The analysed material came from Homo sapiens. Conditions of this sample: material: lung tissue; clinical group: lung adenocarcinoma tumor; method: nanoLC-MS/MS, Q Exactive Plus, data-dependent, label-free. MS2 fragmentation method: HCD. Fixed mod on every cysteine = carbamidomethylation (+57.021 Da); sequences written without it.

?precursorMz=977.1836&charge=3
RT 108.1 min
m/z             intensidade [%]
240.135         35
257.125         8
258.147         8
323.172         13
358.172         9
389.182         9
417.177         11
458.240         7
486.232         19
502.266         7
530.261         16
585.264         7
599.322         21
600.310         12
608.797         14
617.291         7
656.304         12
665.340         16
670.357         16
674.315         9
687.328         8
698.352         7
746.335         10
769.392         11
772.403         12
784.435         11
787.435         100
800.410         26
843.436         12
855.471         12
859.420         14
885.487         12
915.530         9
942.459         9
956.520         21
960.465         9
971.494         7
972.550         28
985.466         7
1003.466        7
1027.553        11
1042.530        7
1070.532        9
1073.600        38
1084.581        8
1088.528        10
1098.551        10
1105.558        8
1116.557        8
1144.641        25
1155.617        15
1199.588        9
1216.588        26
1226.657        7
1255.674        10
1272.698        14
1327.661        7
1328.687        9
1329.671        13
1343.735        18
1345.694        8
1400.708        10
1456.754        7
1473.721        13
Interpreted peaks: 787.435 is y7, 915.530 is y8 +K, 972.550 is y9 +G, 1073.600 is y10 +T, 1144.641 is y11 +A, 1272.698 is y12 +Q, 1343.735 is y13 +A, 258.147 is b3 +ASV, 674.315 is b7, 1003.466 is b10 +LSE, 1116.557 is b11 +L, 1473.721 is b14 +TQQ, 1255.674 is y12-NH3, 784.435 is y15-NH3^2, 240.135 is b3-H2O, 656.304 is b7-H2O, 769.392 is b8-H2O, 985.466 is b10-H2O, 1098.551 is b11-H2O, 1199.588 is b12-H2O, 1327.661 is b13-H2O, 257.125 is internal-QQ, 323.172 is internal-PPQ, 358.172 is internal-TQQ, 389.182 is internal-PQY, 417.177 is internal-PDGF, 486.232 is internal-PPQY, 502.266 is internal-PQYI, 530.261 is internal-PDGFL, 599.322 is internal-PPQYI, 617.291 is internal-PDGFLS, 670.357 is internal-PPQYIA
Sequence: ASVPDGFLSELTQQLAQATGKPPQYIAV
Certainty: 0.90
Monoisotopic mass: 2928.5233 Da | Organism: Homo sapiens | Measured neutral mass: 2928.529 Da | Order not fixed by the main ion series: A1-V3, P4-F7, L8-E10, T12-Q14, P22-V28